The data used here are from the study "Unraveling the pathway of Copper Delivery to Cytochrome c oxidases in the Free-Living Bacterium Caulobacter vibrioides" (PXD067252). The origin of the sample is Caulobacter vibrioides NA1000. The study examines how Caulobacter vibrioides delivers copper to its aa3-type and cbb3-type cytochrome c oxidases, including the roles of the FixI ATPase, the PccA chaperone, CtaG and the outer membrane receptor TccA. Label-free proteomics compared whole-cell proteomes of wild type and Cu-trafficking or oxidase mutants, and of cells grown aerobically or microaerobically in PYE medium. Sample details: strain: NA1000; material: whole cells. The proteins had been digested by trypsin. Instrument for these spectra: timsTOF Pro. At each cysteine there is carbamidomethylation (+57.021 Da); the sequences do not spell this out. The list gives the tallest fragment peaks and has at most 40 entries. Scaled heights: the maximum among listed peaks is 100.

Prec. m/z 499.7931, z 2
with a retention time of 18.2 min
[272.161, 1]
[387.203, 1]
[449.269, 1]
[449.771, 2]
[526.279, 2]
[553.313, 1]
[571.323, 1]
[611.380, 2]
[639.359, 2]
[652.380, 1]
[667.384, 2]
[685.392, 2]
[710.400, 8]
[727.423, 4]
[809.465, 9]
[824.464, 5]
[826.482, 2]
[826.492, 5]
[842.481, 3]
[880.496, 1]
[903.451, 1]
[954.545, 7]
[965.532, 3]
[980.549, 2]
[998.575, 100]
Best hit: TAVALRPDR 0.99
Formula: C42H75N15O13; Intensity explained: 82%; Bond coverage: 5 of 8; From protein: Coproporphyrinogen-III oxidase (hemN, A0A0H3C9G8); Protein positions: 228-236; Species: Caulobacter vibrioides; Observed mass: 997.572 Da
Fragment annotation:
[272.161, 1] "b3"
[387.203, 1] "y3"
[449.269, 1] "y8²⁺"
[449.771, 2] "?"
[526.279, 2] "y4-NH3"
[553.313, 1] "?"
[571.323, 1] "?"
[611.380, 2] "?"
[639.359, 2] "y5-NH3"
[652.380, 1] "?"
[667.384, 2] "?"
[685.392, 2] "?"
[710.400, 8] "y6-NH3"
[727.423, 4] "y6"
[809.465, 9] "y7-NH3"
[824.464, 5] "b8"
[826.482, 2] "?"
[826.492, 5] "y7"
[842.481, 3] "?"
[880.496, 1] "y8-NH3"
[903.451, 1] "?"
[954.545, 7] "?"
[965.532, 3] "?"
[980.549, 2] "?"
[998.575, 100] "precursor"